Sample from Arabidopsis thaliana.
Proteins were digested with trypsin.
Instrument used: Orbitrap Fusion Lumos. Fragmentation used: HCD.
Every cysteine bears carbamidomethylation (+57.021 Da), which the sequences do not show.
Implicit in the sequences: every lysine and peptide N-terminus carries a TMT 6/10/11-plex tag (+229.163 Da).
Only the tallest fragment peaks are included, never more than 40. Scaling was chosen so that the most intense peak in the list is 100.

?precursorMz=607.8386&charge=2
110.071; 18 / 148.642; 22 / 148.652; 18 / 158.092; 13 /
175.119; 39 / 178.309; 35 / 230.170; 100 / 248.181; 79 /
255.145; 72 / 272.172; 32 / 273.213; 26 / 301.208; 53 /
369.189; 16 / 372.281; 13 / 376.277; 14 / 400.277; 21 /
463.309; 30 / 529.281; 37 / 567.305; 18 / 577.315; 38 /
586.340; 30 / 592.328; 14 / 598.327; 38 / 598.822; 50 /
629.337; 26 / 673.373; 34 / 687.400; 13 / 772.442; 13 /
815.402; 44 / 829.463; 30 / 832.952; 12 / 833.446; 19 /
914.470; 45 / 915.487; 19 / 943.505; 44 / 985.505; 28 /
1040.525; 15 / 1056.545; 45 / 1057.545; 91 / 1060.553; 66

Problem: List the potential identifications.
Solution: {"AVGESVGNPR": "confident, 99%"}

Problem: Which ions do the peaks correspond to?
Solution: [(230.170, "whole tag"), (255.145, "y2-NH3"), (301.208, "b1"), (914.470, "y9"), (943.505, "b8"), (815.402, "y8"), (175.119, "y1"), (673.373, "b5"), (272.172, "y2"), (829.463, "b7"), (586.340, "b4"), (629.337, "y6"), (273.213, "a1"), (400.277, "b2"), (369.189, "y3-NH3"), (772.442, "b6"), (158.092, "y1-NH3"), (372.281, "a2")]

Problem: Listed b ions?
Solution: b1, b2, b4, b5, b6, b7 and b8.

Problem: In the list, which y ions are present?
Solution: y1, y2, y6, y8 and y9.

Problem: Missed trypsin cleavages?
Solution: Zero missed sites.